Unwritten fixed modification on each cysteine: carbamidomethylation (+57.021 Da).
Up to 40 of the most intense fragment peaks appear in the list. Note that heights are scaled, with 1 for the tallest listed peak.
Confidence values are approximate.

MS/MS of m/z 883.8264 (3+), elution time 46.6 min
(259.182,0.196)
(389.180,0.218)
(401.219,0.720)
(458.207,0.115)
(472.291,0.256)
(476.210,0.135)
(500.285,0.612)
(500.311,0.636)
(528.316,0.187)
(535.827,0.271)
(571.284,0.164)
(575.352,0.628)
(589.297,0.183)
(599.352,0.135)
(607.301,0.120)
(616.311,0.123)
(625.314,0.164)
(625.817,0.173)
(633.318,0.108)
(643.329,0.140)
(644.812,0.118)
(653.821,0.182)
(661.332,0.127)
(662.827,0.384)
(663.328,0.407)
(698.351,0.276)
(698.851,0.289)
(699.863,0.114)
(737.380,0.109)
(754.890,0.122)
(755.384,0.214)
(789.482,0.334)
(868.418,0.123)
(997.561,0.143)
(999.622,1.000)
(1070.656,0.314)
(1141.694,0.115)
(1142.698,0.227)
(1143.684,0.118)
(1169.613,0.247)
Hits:
  AFSTSIFNAGATVGALAAPITIPFIAK [90%]
Modified residues: none | Chemical formula: C125H197N29O34 | Monoisotopic mass: 2648.4578 Da | Error: -0.2 ppm | Explained intensity: 40% | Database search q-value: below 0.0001 | Neutral mass: 2648.457 Da
Peak annotations:
389.180,b4-H2O+
476.210,b5-H2O+
500.311,y9++
535.827,y10++
575.352,y5+
589.297,b6-H2O+
607.301,b6+
789.482,y7+
868.418,b8+
999.622,y9+
1070.656,y10+
1141.694,y11+

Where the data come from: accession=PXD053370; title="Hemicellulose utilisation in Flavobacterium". The material is from Flavobacterium sp. F52. The sample: strain: DSM2064 (UW101); material: whole cells; medium: minimal A medium with xyloglucan. Proteolytic enzyme: trypsin. Acquired on Orbitrap Fusion.